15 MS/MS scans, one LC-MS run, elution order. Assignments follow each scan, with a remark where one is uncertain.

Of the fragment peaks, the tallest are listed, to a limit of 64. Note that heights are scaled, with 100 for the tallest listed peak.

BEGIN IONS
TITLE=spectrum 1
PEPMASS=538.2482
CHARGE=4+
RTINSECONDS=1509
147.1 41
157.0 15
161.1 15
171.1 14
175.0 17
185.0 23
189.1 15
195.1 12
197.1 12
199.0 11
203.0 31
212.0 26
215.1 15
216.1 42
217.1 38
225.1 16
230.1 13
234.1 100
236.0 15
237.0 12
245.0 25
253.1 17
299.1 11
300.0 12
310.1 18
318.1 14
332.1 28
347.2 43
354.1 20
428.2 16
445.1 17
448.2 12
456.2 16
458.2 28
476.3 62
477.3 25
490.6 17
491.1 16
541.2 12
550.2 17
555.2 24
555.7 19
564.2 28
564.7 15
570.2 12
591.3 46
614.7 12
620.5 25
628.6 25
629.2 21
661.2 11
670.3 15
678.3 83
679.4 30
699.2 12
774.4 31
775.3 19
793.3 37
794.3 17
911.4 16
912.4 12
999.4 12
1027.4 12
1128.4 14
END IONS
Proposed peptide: KTSQLTDHSEETN[+0.9840]SDELSK, firm
Modified residues: deamidation on N13; Elemental formula: C86H140N24O40; Neutral mass: 2148.964 Da
Ion assignments: y1 = 147.1 | y2 = 234.1 | y3 = 347.2 | y4 = 476.3 | y5 = 591.3 | y6 = 678.3 | y7 = 793.3 | b2 = 230.1 | b4 = 445.1 | b7 = 774.4 | b8 = 911.4 | b8²⁺ = 456.2 | b10²⁺ = 564.2 | y2-H2O = 216.1 | y4-H2O = 458.2 | b3-H2O = 299.1 | b4-NH3 = 428.2 | b10-H2O²⁺ = 555.2 | b12-H2O²⁺ = 670.3 | y4 isotope = 477.3 | y7 isotope = 794.3

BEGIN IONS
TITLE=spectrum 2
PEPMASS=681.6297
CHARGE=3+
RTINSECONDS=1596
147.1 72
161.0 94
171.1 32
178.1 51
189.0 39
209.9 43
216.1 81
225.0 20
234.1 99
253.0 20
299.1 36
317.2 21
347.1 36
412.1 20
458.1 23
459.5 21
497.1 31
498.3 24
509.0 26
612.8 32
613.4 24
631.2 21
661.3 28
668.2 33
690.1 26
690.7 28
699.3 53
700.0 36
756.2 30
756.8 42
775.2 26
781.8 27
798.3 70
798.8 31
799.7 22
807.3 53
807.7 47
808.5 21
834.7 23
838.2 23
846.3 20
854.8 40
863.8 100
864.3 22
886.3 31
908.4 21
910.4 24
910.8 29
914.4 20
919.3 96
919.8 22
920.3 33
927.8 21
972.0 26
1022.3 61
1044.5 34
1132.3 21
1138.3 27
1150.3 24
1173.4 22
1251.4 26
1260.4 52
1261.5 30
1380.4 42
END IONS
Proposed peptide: TSQLTDHSEETNSDELSK plus a sodium ion in place of a proton (+21.982 Da), site not determined, good
Neutral mass: 2041.867 Da
Ion assignments: y1 = 147.1 | y2 = 234.1 | y3 = 347.1 | y9 = 1022.3 | y10 = 1173.4 | y11 = 1260.4 | y11²⁺ = 631.2 | y12²⁺ = 699.3 | y13²⁺ = 756.8 | y14²⁺ = 807.3 | y15²⁺ = 863.8 | y16²⁺ = 927.8 | b2 = 189.0 | b3 = 317.2 | b10 = 1150.3 | b11 = 1251.4 | y6-NH3 = 661.3 | b3-H2O = 299.1 | b4-H2O = 412.1 | a2 = 161.0 | y12-NH3²⁺ or y12-H2O²⁺ = 690.7 | b14-H2O²⁺ or y7-NH3 = 775.2 | y11 isotope = 1261.5

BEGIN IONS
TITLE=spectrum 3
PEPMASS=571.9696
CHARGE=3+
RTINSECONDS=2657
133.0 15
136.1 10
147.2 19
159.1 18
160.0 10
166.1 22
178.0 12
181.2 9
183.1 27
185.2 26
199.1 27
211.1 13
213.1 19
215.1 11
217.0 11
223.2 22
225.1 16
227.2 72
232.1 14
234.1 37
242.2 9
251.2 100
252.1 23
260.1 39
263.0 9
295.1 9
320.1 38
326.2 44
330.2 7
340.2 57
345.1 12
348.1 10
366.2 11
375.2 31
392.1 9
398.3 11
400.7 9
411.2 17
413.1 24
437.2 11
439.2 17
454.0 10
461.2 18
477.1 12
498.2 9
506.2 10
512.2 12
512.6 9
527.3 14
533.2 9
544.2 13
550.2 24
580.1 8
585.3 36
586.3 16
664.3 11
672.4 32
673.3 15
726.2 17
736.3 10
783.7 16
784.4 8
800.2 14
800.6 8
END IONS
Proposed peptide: LHPIANGN[-17.0265]NQSPIDIK, speculative; else LHPIANGNN[-17.0265]QSPIDIK, speculative; else LHPIAN[-17.0265]GNNQSPIDIK, speculative; else LHPIANGNNQ[-17.0265]SPIDIK, speculative
The doubt is over which residue is modified.
Neutral mass: 1712.887 Da
Ion assignments, assuming the first: y1 = 147.2 | y2 = 260.1 | y3 = 375.2 | y5 = 585.3 | y6 = 672.4 | y9²⁺ = 506.2 | b2 = 251.2 | b3 = 348.1 | b4 = 461.2 | b15²⁺ = 784.4 | y2-H2O = 242.2 | b3-H2O = 330.2 | a3 = 320.1 | b8²⁺ or y7²⁺ = 400.7 | y5 isotope = 586.3 | y6 isotope = 673.3

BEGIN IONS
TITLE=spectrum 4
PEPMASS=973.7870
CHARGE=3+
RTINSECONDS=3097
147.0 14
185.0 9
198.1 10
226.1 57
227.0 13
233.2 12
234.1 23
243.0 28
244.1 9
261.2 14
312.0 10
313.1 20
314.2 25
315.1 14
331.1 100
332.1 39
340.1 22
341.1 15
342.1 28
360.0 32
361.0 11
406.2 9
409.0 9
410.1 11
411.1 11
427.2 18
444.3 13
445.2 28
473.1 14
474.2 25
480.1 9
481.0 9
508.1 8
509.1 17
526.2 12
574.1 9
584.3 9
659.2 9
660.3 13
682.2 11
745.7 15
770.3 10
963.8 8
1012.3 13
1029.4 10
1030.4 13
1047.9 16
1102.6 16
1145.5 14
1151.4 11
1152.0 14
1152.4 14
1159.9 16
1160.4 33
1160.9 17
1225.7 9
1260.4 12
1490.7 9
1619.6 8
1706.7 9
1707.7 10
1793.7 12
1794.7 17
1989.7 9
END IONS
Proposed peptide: no reliable match
Neutral mass: 2918.339 Da

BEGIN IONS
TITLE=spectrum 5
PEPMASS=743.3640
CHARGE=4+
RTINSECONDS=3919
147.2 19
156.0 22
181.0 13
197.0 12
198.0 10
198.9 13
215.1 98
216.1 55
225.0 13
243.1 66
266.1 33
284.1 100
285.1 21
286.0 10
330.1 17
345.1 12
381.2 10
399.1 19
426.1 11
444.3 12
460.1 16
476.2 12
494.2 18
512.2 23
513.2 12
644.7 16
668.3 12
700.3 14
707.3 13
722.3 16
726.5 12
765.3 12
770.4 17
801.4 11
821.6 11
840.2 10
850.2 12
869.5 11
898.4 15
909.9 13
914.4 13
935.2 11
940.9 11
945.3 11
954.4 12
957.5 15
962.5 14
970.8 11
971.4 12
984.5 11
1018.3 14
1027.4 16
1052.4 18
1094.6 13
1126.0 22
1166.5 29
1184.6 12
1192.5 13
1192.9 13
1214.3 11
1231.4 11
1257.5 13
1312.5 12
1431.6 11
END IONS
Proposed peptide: IESQEN[+0.9840]SKLSQEFHSLEDKLDLDHK, tentative; else IESQENSKLSQ[+0.9840]EFHSLEDKLDLDHK, speculative; else IESQ[+0.9840]ENSKLSQEFHSLEDKLDLDHK, speculative
The doubt is over which residue is modified.
Neutral mass: 2969.427 Da
Ion assignments, assuming the first: y2 = 284.1 | y3 = 399.1 | y4 = 512.2 | y16²⁺ = 970.8 | y17²⁺ = 1027.4 | y20²⁺ = 1192.5 | b2 = 243.1 | b3 = 330.1 | b18²⁺ = 1052.4 | y2-H2O = 266.1 | y3-H2O = 381.2 | y4-H2O = 494.2 | y12-H2O = 1431.6 | y19-H2O²⁺ = 1126.0 | b2-H2O = 225.0 | a2 = 215.1

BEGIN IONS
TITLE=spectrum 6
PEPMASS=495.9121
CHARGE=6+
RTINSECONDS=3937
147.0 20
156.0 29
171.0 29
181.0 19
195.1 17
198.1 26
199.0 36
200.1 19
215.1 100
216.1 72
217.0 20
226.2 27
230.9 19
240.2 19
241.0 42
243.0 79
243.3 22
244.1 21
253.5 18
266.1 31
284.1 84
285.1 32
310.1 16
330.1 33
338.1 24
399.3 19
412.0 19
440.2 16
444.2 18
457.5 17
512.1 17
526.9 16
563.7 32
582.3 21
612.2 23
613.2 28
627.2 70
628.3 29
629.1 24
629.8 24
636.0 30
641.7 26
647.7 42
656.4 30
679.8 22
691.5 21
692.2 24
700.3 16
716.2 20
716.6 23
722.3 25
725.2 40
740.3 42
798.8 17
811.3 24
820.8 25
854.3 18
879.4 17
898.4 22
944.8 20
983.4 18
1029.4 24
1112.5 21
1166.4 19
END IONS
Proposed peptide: IESQENSKLSQ[+0.9840]EFHSLEDKLDLDHK, tentative; else IESQEN[+0.9840]SKLSQEFHSLEDKLDLDHK, speculative; else IESQENSKLSQEFHSLEDKLDLDHK selected as M+1, speculative; else IESQ[+0.9840]ENSKLSQEFHSLEDKLDLDHK, speculative
Neutral mass: 2969.429 Da
Ion assignments, assuming the first: y1 = 147.0 | y2 = 284.1 | y3 = 399.3 | y5 = 627.2 | y6 = 740.3 | y8 = 983.4 | y9 = 1112.5 | y12²⁺ = 725.2 | y13²⁺ = 798.8 | b2 = 243.0 | b3 = 330.1 | b9 = 1029.4 | y2-H2O = 266.1 | y6-H2O = 722.3 | b4-H2O = 440.2 | b8-H2O = 898.4 | a2 = 215.1 | y5 isotope = 628.3

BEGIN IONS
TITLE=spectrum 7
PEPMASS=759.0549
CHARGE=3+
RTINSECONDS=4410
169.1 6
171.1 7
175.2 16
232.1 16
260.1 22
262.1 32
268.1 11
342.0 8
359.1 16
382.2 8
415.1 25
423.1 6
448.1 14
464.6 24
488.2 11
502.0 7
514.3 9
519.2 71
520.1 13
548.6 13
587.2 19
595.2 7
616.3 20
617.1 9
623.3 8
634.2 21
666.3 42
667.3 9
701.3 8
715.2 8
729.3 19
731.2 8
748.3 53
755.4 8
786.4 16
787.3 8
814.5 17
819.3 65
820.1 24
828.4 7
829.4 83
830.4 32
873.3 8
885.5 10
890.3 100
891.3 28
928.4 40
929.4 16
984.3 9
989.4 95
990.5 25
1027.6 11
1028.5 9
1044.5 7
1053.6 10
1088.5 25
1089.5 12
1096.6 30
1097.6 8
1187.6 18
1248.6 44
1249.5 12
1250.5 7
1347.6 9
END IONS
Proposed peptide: [+43.0058]-GLKPGVAYVVC[+57.0215]VVAANDAGESR, speculative
Neutral mass: 2274.143 Da
Ion assignments: y1 = 175.2 | y2 = 262.1 | y4 = 448.1 | y5 = 519.2 | y5²⁺ = 260.1 | y6 = 634.2 | y7 = 748.3 | y8 = 819.3 | y10 = 989.4 | y11 = 1088.5 | y12 = 1248.6 | y13 = 1347.6 | b3 = 342.0 | b6 = 595.2 | b7 = 666.3 | b8 = 829.4 | b9 = 928.4 | b10 = 1027.6 | b10²⁺ = 514.3 | b11 = 1187.6 | b14²⁺ = 729.3 | y7-NH3 = 731.2 | y9-NH3 = 873.3 | b15-H2O²⁺ = 755.4 | y9 or y17²⁺ = 890.3 | y5 isotope = 520.1 | b7 isotope = 667.3 | y8 isotope = 820.1 | b8 isotope = 830.4 | b9 isotope = 929.4 | y10 isotope = 990.5 | y11 isotope = 1089.5 | y12 isotope = 1249.5

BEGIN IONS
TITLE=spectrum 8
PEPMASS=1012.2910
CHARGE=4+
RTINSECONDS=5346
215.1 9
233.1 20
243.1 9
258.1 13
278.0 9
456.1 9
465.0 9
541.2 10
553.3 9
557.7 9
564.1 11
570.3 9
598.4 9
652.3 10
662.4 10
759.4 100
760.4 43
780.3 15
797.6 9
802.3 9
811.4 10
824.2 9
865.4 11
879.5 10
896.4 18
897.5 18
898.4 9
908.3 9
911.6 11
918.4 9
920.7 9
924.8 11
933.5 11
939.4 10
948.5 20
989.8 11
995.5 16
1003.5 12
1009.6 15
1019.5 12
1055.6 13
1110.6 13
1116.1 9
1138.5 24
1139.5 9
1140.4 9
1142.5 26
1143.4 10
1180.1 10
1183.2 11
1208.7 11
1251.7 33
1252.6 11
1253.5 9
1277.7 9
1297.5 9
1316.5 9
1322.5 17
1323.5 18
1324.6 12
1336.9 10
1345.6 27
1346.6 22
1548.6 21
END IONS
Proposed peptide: unknown
Neutral mass: 4045.135 Da

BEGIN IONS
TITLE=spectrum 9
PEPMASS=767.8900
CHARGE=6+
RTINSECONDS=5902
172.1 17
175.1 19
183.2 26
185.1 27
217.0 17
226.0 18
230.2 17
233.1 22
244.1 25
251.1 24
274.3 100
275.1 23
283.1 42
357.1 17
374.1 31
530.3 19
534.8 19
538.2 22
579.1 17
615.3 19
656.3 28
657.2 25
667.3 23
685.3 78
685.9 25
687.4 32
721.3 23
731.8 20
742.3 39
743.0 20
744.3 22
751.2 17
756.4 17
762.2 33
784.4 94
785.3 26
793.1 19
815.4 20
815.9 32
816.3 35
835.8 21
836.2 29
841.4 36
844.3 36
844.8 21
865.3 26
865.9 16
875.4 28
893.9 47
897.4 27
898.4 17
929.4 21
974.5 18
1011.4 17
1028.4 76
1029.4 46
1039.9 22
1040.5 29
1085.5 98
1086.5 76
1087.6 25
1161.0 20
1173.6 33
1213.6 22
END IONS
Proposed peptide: no confident match
Neutral mass: 4601.296 Da

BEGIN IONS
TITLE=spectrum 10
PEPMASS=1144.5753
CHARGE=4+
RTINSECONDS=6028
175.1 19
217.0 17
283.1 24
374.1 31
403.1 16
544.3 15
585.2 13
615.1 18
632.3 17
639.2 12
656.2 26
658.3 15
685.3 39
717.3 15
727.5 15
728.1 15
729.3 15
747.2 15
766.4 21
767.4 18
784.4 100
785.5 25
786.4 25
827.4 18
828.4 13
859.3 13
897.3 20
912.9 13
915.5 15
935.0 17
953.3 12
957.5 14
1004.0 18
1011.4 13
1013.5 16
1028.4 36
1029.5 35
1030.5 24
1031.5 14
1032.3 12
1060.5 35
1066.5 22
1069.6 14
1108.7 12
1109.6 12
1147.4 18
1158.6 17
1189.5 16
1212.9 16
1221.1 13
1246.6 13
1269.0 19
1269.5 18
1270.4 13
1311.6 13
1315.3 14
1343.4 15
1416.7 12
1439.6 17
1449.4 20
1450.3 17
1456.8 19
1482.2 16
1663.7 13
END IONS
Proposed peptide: LHTDAFVPGQPFELQFLVLENE[+57.0215]YQVFVNSKPIC[+57.0215]QFAHR, speculative; else LHTDAFVPGQPFELQFLVLE[+57.0215]NEYQVFVNSKPIC[+57.0215]QFAHR, speculative
The doubt is over which residue is modified.
Neutral mass: 4574.272 Da
Ion assignments, assuming the first: y1 = 175.1 | y5 = 658.3 | y8 = 1028.4 | y12 = 1456.8 | y20²⁺ = 1269.0 | b6 = 685.3 | b7 = 784.4 | b10 = 1066.5 | b12²⁺ = 656.2 | b13 = 1439.6 | b7-H2O = 766.4 | b15-NH3 = 1663.7 | b7 isotope = 785.5

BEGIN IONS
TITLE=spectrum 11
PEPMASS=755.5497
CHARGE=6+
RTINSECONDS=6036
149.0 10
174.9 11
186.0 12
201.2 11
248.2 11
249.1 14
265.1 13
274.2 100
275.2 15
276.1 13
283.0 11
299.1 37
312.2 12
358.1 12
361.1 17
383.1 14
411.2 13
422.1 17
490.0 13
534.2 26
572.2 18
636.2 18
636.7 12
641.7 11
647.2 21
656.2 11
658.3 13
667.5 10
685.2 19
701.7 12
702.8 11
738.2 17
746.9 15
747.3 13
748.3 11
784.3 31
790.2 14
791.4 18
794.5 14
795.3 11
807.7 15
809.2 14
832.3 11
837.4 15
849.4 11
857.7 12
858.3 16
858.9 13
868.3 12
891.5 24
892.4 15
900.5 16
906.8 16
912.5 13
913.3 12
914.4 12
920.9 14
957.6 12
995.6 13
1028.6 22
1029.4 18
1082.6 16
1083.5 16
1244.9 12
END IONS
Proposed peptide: no reliable match
Neutral mass: 4527.255 Da

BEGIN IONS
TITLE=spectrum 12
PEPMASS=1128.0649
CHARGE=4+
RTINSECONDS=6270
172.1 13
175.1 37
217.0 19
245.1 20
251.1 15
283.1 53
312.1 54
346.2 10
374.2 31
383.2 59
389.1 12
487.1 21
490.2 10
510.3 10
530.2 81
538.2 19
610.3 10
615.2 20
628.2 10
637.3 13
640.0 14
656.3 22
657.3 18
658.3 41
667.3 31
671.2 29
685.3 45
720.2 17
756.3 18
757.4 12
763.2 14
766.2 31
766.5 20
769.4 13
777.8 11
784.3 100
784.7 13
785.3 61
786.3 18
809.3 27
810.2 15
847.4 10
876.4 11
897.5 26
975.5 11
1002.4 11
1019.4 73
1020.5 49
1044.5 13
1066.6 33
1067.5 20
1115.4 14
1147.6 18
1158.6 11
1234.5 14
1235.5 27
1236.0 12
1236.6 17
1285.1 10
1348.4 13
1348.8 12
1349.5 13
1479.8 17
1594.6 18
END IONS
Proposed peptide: LHTDAFVPGQPFELQFLVLENEYQVFVNSKPIC[+47.9847]QFAHR, good
Modified residues: trioxidation on C33; Elemental formula: C208H306N52O59S; Neutral mass: 4508.230 Da
Ion assignments: y1 = 175.1 | y2 = 312.1 | y3 = 383.2 | y4 = 530.2 | y5 = 658.3 | y6 = 809.3 | y8 = 1019.4 | y9 = 1147.6 | y10 = 1234.5 | y14²⁺ = 847.4 | y20²⁺ = 1235.5 | y21²⁺ = 1285.1 | b2 = 251.1 | b5 = 538.2 | b6 = 685.3 | b7 = 784.3 | b10 = 1066.6 | b12²⁺ = 656.3 | b13²⁺ = 720.2 | y8-NH3 = 1002.4 | b6-H2O = 667.3 | a5 or y8²⁺ = 510.3 | y34³⁺ or y11 = 1348.4 | y6 isotope = 810.2 | y8 isotope = 1020.5 | b10 isotope = 1067.5

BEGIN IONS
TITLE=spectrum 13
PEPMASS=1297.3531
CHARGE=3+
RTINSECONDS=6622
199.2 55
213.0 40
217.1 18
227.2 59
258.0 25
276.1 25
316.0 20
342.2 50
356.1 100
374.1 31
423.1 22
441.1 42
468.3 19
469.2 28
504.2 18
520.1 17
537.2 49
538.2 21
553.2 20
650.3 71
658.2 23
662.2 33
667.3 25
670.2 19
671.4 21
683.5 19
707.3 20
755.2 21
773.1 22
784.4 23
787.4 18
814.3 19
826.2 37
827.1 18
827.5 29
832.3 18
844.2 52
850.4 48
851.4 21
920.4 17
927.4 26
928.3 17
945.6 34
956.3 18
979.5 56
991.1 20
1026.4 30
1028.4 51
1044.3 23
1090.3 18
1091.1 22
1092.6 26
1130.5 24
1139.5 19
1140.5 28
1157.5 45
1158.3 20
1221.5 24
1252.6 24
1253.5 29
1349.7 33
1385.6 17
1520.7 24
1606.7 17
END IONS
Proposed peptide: ILELPFANGTMSMLVLLPDEVSGLEQLESIINFEK, good
Modified residues: none; Elemental formula: C176H285N39O55S2; Neutral mass: 3889.037 Da
Ion assignments: y2 = 276.1 | y3 = 423.1 | y4 = 537.2 | y5 = 650.3 | y7 = 850.4 | y8 = 979.5 | y9 = 1092.6 | y11 = 1349.7 | y14 = 1606.7 | b2 = 227.2 | b3 = 356.1 | b7 = 784.4 | b19²⁺ = 1028.4 | b28²⁺ = 1520.7 | a2 = 199.2 | y4 isotope = 538.2 | y7 isotope = 851.4

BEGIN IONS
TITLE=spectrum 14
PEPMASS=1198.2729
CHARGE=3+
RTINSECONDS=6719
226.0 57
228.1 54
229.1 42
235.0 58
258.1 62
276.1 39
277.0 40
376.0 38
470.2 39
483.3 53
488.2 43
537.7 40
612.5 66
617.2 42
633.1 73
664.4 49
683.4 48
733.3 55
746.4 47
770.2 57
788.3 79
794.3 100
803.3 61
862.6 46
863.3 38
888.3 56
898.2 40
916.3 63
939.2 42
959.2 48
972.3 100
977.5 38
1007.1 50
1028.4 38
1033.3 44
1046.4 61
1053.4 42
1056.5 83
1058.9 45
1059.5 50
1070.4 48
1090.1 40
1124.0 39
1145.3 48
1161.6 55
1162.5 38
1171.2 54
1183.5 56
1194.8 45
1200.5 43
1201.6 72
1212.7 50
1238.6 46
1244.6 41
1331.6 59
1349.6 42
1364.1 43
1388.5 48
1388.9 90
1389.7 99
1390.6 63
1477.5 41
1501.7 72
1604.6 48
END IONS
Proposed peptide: KLDLN[+0.9840]SDGQLDFQEFLNLIGGLAIAC[+57.0215]HESFVK, tentative; else KLDLNSDGQ[+0.9840]LDFQEFLNLIGGLAIAC[+57.0215]HESFVK, speculative
The doubt is over which residue is modified.
Neutral mass: 3591.797 Da
Ion assignments, assuming the first: y6 = 746.4 | y8 = 977.5 | y10 = 1161.6 | y12 = 1331.6 | y13 = 1388.5 | y14 = 1501.7 | y19²⁺ = 1059.5 | y20²⁺ = 1124.0 | b4 = 470.2 | b11 = 1200.5 | b14 = 1604.6 | b18²⁺ = 1046.4 | y2-H2O = 228.1 | y10 isotope = 1162.5

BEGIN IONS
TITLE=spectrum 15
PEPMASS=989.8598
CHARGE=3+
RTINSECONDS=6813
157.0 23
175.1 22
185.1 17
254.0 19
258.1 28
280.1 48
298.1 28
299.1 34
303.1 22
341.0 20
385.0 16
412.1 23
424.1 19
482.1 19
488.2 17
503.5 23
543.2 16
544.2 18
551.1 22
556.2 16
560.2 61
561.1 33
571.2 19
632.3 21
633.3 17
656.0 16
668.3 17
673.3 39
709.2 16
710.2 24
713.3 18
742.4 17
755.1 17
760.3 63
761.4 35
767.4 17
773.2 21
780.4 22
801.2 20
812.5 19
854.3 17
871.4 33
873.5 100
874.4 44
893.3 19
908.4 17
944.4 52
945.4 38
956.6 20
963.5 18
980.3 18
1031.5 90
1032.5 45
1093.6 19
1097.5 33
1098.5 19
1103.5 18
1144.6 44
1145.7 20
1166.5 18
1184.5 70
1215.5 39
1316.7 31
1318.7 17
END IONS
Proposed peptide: unidentified
Neutral mass: 2966.558 Da

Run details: Peptides were generated by digestion with trypsin. Which fragmentation method? HCD. Expect fragment mass errors of up to 0.5 m/z.